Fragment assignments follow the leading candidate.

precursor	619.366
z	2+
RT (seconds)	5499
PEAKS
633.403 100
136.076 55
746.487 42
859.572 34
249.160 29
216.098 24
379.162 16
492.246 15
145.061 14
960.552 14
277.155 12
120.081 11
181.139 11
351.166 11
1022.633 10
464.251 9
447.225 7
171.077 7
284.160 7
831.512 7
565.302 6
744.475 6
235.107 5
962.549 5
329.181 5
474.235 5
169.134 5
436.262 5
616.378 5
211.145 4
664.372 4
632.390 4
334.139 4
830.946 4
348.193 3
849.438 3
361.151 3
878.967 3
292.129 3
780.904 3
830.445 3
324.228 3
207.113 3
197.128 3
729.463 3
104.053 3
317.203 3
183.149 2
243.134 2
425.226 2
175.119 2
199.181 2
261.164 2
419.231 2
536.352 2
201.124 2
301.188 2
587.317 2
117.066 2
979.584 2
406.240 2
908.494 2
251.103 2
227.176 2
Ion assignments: y1+ 181.139, y4+ 536.352, y5+ 633.403, y5++ 317.203, y6+ 746.487, y7+ 859.572, y8+ 1022.633, b2+ 145.061, b3+ 216.098, b4+ 379.162, b5+ 492.246, y3-NH3+ 406.240, y5-NH3+ 616.378, y6-NH3+ 729.463, b4-H2O+ 361.151, b5-H2O+ 474.235, b6-H2O+ 587.317, a2+ 117.066, a4+ 351.166, a5+ 464.251, internal IP-CO 183.149, internal LI-CO 199.181, internal AY-CO 207.113, internal IP 211.145, internal LI 227.176, internal AY 235.107, internal LE 243.134, internal YL-CO 249.160, internal YL 277.155, internal GAY 292.129, internal LIP 324.228, internal AYL 348.193, imm. Y 136.076
Candidate: SGAYLIPLLER(+6) (prob. 99%)
PTMs: a heavy SILAC label on R11
Calculated mass: 1236.7174 Da
Matched intensity: 76%
Cleavages seen: 7 of 10
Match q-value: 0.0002
Species: Homo sapiens
Precursor neutral mass: 1236.717 Da
Order not fixed by the main ion series: S1-G2, L8-E10

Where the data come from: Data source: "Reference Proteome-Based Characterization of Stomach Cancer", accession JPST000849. Species: Homo sapiens. Experimental condition: strain: SNU-1; material: cells; health: stomach cancer; fraction: fraction 7. Proteins were subjected to digestion with trypsin. Peptides were fragmented with HCD and the spectra were recorded on Q Exactive.